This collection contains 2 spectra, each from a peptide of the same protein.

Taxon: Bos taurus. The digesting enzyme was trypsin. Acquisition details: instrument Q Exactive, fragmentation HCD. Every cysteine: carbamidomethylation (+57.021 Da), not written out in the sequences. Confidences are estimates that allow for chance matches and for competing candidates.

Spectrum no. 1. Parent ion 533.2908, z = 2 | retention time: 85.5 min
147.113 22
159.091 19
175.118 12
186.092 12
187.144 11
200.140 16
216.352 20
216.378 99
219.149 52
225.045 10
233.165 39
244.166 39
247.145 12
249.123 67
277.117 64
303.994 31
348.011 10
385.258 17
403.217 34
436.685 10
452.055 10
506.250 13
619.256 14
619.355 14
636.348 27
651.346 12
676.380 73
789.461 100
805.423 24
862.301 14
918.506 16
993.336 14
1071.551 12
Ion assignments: y1 +R 175.12; y3 +PI 385.26; y5 +SF 619.36; y6 +G 676.38; y7 +L 789.46; y8 +E 918.51; b2 +FE 277.12; a2 249.12
Rank 1: FELGSFPIR
Estimated probability: 0.99

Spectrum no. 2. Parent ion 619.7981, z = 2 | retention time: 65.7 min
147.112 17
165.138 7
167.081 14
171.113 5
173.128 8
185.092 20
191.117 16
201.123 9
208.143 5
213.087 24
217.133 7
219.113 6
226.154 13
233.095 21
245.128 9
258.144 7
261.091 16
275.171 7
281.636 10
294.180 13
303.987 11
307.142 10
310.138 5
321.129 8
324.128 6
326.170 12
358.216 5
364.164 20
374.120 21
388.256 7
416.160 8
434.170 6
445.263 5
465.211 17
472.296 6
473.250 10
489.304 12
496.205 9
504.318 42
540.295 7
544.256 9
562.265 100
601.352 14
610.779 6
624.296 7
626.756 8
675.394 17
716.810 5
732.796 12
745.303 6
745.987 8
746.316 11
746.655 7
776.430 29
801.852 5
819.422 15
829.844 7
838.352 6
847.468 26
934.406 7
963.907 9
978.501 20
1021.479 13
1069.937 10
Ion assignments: y1 +K 147.11; y2 +Q 275.17; y3 +L 388.26; y4 +T 489.30; y6 +TW 776.43; y7 +A 847.47; y8 +M 978.50; b2 +EM 261.09; y2-NH3 258.14; b3-H2O 374.12; a2 233.10
Rank 1: EMMATWTLQK
Estimated probability: 0.99

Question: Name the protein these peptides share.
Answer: Endoplasmic reticulum aminopeptidase 2 (ERAP2, A6QPT7).

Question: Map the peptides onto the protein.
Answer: EMMATWTLQK (530-539), FELGSFPIR (881-889).

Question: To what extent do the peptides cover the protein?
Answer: 19 of its 954 residues (2%).